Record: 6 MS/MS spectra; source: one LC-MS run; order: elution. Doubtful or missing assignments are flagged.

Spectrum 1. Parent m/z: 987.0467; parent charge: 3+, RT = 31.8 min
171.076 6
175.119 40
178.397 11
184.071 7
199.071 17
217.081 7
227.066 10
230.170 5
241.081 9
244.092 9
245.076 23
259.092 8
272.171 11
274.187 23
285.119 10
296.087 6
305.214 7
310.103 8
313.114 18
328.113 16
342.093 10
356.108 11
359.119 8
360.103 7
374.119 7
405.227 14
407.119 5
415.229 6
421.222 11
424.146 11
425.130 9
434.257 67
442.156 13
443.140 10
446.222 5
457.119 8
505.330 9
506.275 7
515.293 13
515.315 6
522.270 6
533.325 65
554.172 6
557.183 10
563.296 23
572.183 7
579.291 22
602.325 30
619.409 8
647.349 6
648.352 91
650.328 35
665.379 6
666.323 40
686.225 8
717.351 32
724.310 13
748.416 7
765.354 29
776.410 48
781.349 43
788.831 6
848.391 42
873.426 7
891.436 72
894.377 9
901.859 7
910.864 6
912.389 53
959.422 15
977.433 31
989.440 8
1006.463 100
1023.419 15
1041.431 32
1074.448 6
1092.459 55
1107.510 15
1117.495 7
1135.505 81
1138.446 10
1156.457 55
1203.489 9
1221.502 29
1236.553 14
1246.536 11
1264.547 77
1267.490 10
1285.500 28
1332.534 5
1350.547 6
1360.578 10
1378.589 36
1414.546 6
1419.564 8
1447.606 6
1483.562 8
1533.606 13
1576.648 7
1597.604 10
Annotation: 175.12 = y1; 217.08 = int DE-CO; 227.07 = int DE-H2O; 241.08 = int EE-H2O; 244.09 = int DQ; 245.08 = int DE; 259.09 = int EE; 274.19 = y2; 305.21 = tag ion; 342.09 = int DDE-H2O; 356.11 = int DEE-H2O; 359.12 = int DQD; 360.10 = int DDE; 374.12 = int DEE; 421.22 = y3; 434.26 = b1; 505.33 = a2; 515.29 = y5-CH4SO; 515.32 = b2-H2O; 522.27 = y4; 533.33 = b2; 579.29 = y5; 602.33 = y6-CH4SO; 648.35 = b3; 666.32 = y6; 717.35 = y7-CH4SO; 748.42 = a4; 776.41 = b4; 781.35 = y7; 848.39 = y8-CH4SO; 873.43 = b5-H2O; 891.44 = b5; 894.38 = y8-H2O; 912.39 = y8; 977.43 = y9-CH4SO; 989.44 = b6-NH3; 1006.46 = b6; 1023.42 = y9-H2O; 1041.43 = y9; 1092.46 = y10-CH4SO; 1107.51 = a7; 1117.50 = b7-H2O; 1135.51 = b7; 1138.45 = y10-H2O; 1156.46 = y10; 1221.50 = y11-CH4SO; 1236.55 = a8; 1246.54 = b8-H2O; 1264.55 = b8; 1267.49 = y11-H2O; 1285.50 = y11; 1350.55 = y12-CH4SO; 1360.58 = b9-H2O; 1378.59 = b9; 1414.55 = y12; 1447.61 = b10-H3PO4; 1483.56 = y13-H3PO4; 1576.65 = b11-H3PO4; 1597.60 = y14-H3PO4
What it could be:
- (tmtpro)-EVDQDDEENS(ph)EEDEMDSGTM(ox)VR (80%)
- (tmtpro)-EVDQDDEENS(ph)EEDEM(ox)DSGTMVR (20%)
Positional isomers that this scan does not fully resolve.

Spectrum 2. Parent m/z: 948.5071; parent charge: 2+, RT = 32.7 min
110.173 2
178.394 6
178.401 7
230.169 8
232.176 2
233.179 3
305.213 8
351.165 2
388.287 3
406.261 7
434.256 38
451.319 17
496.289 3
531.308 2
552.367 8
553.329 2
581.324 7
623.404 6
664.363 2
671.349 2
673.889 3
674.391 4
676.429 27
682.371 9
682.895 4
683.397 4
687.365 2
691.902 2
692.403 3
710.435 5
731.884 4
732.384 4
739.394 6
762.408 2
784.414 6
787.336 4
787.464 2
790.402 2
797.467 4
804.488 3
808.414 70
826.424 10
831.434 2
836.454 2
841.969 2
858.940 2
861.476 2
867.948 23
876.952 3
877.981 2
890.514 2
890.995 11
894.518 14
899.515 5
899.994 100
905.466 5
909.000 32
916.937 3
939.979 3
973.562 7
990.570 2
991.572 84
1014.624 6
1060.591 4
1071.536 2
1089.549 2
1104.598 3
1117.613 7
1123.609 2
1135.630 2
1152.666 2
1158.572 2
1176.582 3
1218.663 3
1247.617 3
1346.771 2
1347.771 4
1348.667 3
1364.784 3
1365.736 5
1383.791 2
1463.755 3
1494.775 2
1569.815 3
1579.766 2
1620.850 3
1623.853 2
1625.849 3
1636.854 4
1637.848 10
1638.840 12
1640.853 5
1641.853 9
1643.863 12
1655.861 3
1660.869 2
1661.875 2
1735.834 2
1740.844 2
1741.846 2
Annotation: 305.21 = tag ion; 406.26 = a1; 434.26 = b1; 451.32 = y1; 531.31 = b2; 676.43 = y3; 682.90 = y10-H3PO4++; 683.40 = y10-H3PO4++ 13C; 731.88 = y10++; 732.38 = y10++ 13C; 784.41 = b5-H3PO4; 787.46 = y4-NH3; 804.49 = y4; 899.52 = precursor-H3PO4++; 1014.62 = y6; 1364.78 = y10-H3PO4
What it could be:
- (tmtpro)-EPPSS(ph)PLQPQK(tmtpro) (70%)
- (tmtpro)-EPPS(ph)SPLQPQK(tmtpro) (25%)
Positional isomers that this scan does not fully resolve.

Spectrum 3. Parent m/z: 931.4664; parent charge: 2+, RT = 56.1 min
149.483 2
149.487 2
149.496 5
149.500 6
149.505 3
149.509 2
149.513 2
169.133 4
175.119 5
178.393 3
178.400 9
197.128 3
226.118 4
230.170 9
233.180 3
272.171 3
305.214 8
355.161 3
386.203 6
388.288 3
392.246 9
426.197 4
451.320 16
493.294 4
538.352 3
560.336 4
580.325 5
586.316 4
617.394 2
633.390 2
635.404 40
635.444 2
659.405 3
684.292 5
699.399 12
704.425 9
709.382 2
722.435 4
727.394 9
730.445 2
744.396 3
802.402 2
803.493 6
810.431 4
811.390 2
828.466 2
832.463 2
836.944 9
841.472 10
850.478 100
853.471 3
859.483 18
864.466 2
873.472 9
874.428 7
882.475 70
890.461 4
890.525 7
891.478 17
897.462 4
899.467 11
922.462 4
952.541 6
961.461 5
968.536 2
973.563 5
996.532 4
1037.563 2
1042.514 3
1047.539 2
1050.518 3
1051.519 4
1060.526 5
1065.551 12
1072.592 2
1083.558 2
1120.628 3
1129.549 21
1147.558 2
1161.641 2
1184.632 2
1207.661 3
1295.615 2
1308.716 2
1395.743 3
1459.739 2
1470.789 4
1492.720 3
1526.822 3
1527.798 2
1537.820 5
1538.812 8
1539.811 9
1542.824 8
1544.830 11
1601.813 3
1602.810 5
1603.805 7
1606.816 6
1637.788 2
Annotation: 305.21 = tag ion; 392.25 = b1; 451.32 = y1; 493.29 = b2; 538.35 = y2; 580.33 = b3; 617.39 = y3-H2O; 635.40 = y3; 699.40 = a4; 704.43 = y4-H3PO4; 709.38 = b4-H2O; 727.39 = b4; 802.40 = y4; 803.49 = y5-H3PO4; 810.43 = b5-CH4SO; 874.43 = b5; 882.48 = precursor-H3PO4++; 890.53 = y6-H3PO4; 897.46 = b6-CH4SO; 899.47 = precursor-CH4SO++; 922.46 = precursor-H2O++; 961.46 = b6; 996.53 = b7-CH4SO; 1037.56 = y7-H3PO4; 1042.51 = b7-H2O; 1060.53 = b7; 1129.55 = b8-H3PO4; 1184.63 = y8-H3PO4
What it could be:
- (tmtpro)-STSFM(ox)SVS(ph)PSK(tmtpro) (99%)
Elemental formula: C65[13C]14H131N14[15N]4O28PS
Backbone bonds with an ion: 10 of 10

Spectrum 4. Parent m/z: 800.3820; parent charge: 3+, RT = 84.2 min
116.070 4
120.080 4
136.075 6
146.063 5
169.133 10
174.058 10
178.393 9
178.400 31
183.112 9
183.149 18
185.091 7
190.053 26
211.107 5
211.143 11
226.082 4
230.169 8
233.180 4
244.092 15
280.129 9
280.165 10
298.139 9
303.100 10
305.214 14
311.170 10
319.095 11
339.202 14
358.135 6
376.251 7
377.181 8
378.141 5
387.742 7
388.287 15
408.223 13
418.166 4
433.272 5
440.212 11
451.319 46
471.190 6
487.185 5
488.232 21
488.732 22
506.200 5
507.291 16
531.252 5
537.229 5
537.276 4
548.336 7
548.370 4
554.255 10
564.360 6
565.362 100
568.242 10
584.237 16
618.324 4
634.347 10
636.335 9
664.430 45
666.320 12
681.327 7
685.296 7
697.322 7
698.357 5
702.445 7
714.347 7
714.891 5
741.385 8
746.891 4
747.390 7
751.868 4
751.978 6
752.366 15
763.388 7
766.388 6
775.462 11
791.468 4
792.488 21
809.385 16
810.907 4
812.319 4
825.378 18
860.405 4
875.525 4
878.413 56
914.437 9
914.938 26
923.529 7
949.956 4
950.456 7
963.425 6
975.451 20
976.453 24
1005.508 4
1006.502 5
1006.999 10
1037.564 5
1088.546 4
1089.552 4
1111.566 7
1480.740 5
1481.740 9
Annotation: 190.05 = b1; 305.21 = tag ion; 311.17 = int PVN; 319.10 = b2; 339.20 = int PLQ; 358.14 = int NEN; 378.14 = int S(ph)PL; 418.17 = b3; 440.21 = int PVNE; 451.32 = y1; 487.19 = b4-H3PO4; 506.20 = int S(ph)PLQ; 548.34 = y2-NH3; 554.26 = int PVNEN; 565.36 = y2; 584.24 = b5-H3PO4; 664.43 = y3; 685.30 = int PVNENM; 697.32 = b6-H3PO4; 775.46 = y4-NH3; 792.49 = y4; 825.38 = b7-H3PO4; 923.53 = y5; 1037.56 = y6
What it could be:
- (ac)-M(ox)EVS(ph)PLQPVNENMQVNK(tmtpro) (95%)
Elemental formula: C92[13C]7H165N24[15N]2O36PS2
Backbone bonds with an ion: 9 of 16

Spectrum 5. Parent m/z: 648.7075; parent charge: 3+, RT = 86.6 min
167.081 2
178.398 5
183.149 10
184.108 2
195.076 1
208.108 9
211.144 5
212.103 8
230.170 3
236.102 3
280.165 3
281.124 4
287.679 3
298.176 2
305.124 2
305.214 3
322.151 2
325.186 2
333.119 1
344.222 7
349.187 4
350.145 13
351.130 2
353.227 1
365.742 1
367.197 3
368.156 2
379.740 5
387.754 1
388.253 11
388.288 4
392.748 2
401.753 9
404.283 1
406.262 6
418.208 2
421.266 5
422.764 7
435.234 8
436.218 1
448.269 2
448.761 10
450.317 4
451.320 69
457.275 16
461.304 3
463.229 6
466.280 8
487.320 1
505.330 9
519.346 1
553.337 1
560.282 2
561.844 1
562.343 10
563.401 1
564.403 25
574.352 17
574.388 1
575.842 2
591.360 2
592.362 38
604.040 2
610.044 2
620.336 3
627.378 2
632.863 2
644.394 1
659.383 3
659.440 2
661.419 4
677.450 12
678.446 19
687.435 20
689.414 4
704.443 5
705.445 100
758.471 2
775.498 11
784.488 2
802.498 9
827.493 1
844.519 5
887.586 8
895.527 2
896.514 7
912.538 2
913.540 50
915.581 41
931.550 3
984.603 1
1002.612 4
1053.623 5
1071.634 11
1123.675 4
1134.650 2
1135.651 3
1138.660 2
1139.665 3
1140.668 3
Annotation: 183.15 = int LP-CO; 184.11 = int PN-CO; 211.14 = int LP; 212.10 = int PN; 280.17 = int SLP-H2O; 298.18 = int SLP; 305.21 = tag ion; 325.19 = int PNI; 379.74 = y4-NH3++; 388.25 = y4++; 406.26 = b1; 422.76 = y5-H3PO4++; 451.32 = y1; 466.28 = y6-H3PO4++; 487.32 = b2-H2O; 505.33 = b2; 564.40 = y2; 574.35 = b3-H2O; 592.36 = b3; 620.34 = y8++; 661.42 = y3-NH3; 677.45 = a4; 678.45 = y3; 687.44 = b4-H2O; 705.45 = b4; 758.47 = y4-NH3; 775.50 = y4; 784.49 = b5-H2O; 802.50 = b5; 844.52 = y5-H3PO4; 887.59 = a6; 915.58 = b6; 931.55 = y6-H3PO4; 984.60 = b7-H2O; 1002.61 = b7; 1071.63 = b8-H3PO4
What it could be:
- (tmtpro)-TVSLPLSS(ph)PNIK(tmtpro) (99%)
Elemental formula: C72[13C]14H149N16[15N]4O27P
Backbone bonds with an ion: 11 of 11

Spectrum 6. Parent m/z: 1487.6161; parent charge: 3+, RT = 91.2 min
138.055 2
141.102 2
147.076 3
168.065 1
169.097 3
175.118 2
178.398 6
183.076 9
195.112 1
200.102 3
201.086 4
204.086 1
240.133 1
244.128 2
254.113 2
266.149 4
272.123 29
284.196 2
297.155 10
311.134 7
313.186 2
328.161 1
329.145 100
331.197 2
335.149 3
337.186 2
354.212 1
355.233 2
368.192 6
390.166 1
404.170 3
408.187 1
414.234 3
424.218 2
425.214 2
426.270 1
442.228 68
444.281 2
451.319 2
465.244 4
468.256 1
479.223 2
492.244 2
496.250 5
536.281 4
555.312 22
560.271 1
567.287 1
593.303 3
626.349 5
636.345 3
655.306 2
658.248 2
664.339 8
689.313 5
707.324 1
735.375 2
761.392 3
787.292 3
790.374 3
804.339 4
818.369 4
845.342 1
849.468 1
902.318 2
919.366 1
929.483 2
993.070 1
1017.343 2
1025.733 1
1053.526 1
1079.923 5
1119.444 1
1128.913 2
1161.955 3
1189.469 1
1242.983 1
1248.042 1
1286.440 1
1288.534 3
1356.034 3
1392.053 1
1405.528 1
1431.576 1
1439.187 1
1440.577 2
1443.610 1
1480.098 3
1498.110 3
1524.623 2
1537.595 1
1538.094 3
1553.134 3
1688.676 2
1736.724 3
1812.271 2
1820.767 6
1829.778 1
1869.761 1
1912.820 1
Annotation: 141.10 = int AP-CO; 169.10 = int AP; 175.12 = y1; 183.08 = b2-H2O; 195.11 = int PP; 200.10 = int AQ; 201.09 = b2; 240.13 = int APA; 244.13 = a3; 254.11 = b3-H2O; 266.15 = int PAP; 272.12 = b3; 284.20 = int GLL; 297.16 = int PAQ; 311.13 = b4-H2O; 313.19 = int AAGL; 328.16 = int AQAG; 329.15 = b4; 335.15 = y2; 337.19 = int APAP; 355.23 = int AGLL; 368.19 = int APAQ; 390.17 = int PEY; 404.17 = y3-H3PO4; 414.23 = a5; 424.22 = b5-H2O; 425.21 = int PAQAG; 442.23 = b5; 465.24 = int PAPAQ; 492.24 = int PPAPE; 496.25 = int PAQAGA; 536.28 = int PAPAQA; 555.31 = b6; 560.27 = y4-H3PO4; 626.35 = b7; 655.31 = int PPAPEY; 658.25 = y4; 689.31 = y5-H3PO4; 787.29 = y5; 804.34 = y6-H3PO4; 902.32 = y6; 919.37 = y7-H3PO4; 1017.34 = y7; 1119.44 = y9-H3PO4; 1128.91 = y18-H3PO4++; 1286.44 = y10-H3PO4; 1537.60 = y25-H3PO4++; 1538.09 = y25-H3PO4++ 13C
What it could be:
- (ac)-SAAGLLAPAPAQAGAPPAPEYYPEEDEELES(ph)AEDDERS(ph)C(cam)R (90%)
Elemental formula: C182H276N48O77P2S
Backbone bonds with an ion: 12 of 39

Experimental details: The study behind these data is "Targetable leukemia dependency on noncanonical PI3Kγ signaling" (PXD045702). The sample was prepared from Homo sapiens. Sample conditions: extract: phosphopeptide enrichment (Fe-NTA). Digestion: trypsin. MS instrument: Orbitrap Fusion Lumos | fragmentation: HCD.